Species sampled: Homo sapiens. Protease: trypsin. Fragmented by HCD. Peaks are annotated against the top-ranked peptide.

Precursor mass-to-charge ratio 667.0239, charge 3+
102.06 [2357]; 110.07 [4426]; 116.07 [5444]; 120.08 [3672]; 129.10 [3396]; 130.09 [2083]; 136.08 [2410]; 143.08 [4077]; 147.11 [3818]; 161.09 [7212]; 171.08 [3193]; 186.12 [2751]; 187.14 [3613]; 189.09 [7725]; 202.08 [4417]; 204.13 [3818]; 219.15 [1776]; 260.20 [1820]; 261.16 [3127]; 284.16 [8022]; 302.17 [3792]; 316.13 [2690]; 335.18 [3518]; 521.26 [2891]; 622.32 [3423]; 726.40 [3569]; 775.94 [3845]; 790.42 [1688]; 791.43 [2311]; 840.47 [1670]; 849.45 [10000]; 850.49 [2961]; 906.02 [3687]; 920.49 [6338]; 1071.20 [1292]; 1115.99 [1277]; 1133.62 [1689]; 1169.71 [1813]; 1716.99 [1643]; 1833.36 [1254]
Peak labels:
849.45,y15++
284.16,b3-H2O
189.09,b2
161.09,a2
110.07,imm H
147.11,y1
204.13,y2
302.17,b3
120.08,imm F
335.18,y3
129.10,y1-H2O
171.08,b2-H2O
261.16,internal LF
521.26,y4
186.12,y2-H2O
130.09,y1-NH3
Best hit: STLFVPRLPASHATWMGK, probability 90%
Molecular formula: C92H143N25O23S; Monoisotopic mass: 1998.0509 Da; Protein: Xaa-Pro dipeptidase (PEPD, P12955); Residues: 93-110; Observed mass: 1998.050 Da; Stretches of unproven order: S1-T2, F4-T14